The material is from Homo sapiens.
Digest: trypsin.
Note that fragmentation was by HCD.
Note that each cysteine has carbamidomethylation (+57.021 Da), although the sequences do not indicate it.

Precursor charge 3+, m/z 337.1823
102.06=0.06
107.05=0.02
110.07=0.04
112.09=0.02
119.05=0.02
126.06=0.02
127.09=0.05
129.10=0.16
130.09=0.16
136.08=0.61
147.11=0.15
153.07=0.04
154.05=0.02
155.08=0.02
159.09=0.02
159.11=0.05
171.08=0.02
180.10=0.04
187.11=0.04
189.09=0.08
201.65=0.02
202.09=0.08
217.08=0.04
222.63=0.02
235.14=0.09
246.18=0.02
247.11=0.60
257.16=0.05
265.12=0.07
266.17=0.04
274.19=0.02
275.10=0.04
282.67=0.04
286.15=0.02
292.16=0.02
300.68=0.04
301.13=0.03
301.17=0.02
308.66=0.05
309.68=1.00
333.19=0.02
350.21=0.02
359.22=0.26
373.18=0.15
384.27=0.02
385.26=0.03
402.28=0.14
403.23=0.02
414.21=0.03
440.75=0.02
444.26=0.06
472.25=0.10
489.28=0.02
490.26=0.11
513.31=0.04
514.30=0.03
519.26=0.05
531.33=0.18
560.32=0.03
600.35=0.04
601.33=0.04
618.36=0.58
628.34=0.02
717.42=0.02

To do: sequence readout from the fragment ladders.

The neutral mass of the precursor (m/z 337.1823, 3+) is 1008.525 Da.

The y ions, taken from the C-terminus, build up from water plus a proton (19.018):
y1 147.11: +128.09 = K
y2 246.18: +99.07 = V
y3 402.28: +156.10 = R
y4 531.33: +129.05 = E
y5 618.36: +87.03 = S
y6 717.42: +99.06 = V
Interval from the last y ion to the full peptide (MH+): 292.11 = a gap that could be E + Y

Reading, N- to C-terminus: [292.11]VSERVK (unresolved stretches are given as masses).

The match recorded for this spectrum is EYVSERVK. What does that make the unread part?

- EY: calculated 292.106, observed 292.11
The peptide's calculated mass is 1008.524 Da.

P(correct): 0.99
Peak assignments:
mz,ion
147.11,y1
246.18,y2
402.28,y3
201.65,y3++
531.33,y4
266.17,y4++
618.36,y5
309.68,y5++
717.42,y6
359.22,y6++
440.75,y7++
129.10,y1-H2O
130.09,y1-NH3
384.27,y3-H2O
385.26,y3-NH3
513.31,y4-H2O
514.30,y4-NH3
257.16,y4-H2O++
600.35,y5-H2O
601.33,y5-NH3
300.68,y5-H2O++
350.21,y6-H2O++
275.10,b2-H2O
102.06,a1
265.12,a2
159.11,internal VS-CO
187.11,internal VS
189.09,internal SE-CO
217.08,internal SE
286.15,internal ER
373.18,internal SER
472.25,internal VSER
112.09,immonium R-NH3
136.08,immonium Y